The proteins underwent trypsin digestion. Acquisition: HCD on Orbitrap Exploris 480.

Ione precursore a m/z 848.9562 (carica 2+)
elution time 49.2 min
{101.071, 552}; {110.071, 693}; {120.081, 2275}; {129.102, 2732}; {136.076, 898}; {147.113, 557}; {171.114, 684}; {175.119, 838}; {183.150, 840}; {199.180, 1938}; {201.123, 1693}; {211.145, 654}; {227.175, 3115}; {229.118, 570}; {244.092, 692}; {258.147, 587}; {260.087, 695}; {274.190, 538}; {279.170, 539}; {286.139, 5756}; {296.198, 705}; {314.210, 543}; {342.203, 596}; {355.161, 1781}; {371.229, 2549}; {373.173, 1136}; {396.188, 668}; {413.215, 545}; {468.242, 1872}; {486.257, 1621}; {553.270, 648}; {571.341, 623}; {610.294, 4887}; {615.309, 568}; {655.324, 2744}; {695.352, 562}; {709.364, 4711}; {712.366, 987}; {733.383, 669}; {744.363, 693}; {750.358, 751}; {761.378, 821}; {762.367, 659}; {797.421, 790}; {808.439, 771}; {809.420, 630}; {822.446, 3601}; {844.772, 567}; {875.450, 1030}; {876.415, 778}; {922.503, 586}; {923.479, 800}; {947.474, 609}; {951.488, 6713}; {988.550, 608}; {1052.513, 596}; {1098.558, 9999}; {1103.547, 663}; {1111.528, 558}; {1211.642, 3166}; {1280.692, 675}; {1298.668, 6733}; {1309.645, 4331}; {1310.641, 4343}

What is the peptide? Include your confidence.
IGDISLFEIVGNYTR, 90%

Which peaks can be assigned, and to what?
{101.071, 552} [?]; {110.071, 693} [?]; {120.081, 2275} [Imm-F]; {129.102, 2732} [?]; {136.076, 898} [Imm-Y]; {147.113, 557} [?]; {171.114, 684} [b2+]; {175.119, 838} [y1+]; {183.150, 840} [?]; {199.180, 1938} [?]; {201.123, 1693} [internal IS]; {211.145, 654} [?]; {227.175, 3115} [?]; {229.118, 570} [internal DI]; {244.092, 692} [?]; {258.147, 587} [a3+]; {260.087, 695} [?]; {274.190, 538} [?]; {279.170, 539} [?]; {286.139, 5756} [b3+]; {296.198, 705} [internal ISL-H2O]; {314.210, 543} [internal ISL]; {342.203, 596} [internal EIV]; {355.161, 1781} [?]; {371.229, 2549} [?]; {373.173, 1136} [internal GDIS]; {396.188, 668} [?]; {413.215, 545} [?]; {468.242, 1872} [b5-H2O+]; {486.257, 1621} [b5+]; {553.270, 648} [y4+]; {571.341, 623} [?]; {610.294, 4887} [y5+]; {615.309, 568} [?]; {655.324, 2744} [?]; {695.352, 562} [?]; {709.364, 4711} [y6+]; {712.366, 987} [?]; {733.383, 669} [?]; {744.363, 693} [?]; {750.358, 751} [?]; {761.378, 821} [?]; {762.367, 659} [?]; {797.421, 790} [?]; {808.439, 771} [?]; {809.420, 630} [?]; {822.446, 3601} [y7+]; {844.772, 567} [?]; {875.450, 1030} [b8+]; {876.415, 778} [?]; {922.503, 586} [?]; {923.479, 800} [?]; {947.474, 609} [?]; {951.488, 6713} [y8+]; {988.550, 608} [?]; {1052.513, 596} [?]; {1098.558, 9999} [y9+]; {1103.547, 663} [?]; {1111.528, 558} [?]; {1211.642, 3166} [y10+]; {1280.692, 675} [?]; {1298.668, 6733} [y11+]; {1309.645, 4331} [?]; {1310.641, 4343} [?]

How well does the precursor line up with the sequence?
Theoretical m/z 848.9489; mass error +8.6 ppm.

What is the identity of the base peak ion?
m/z 1098.558, ion y9+, the last 9 residues (FEIVGNYTR), charge 1+.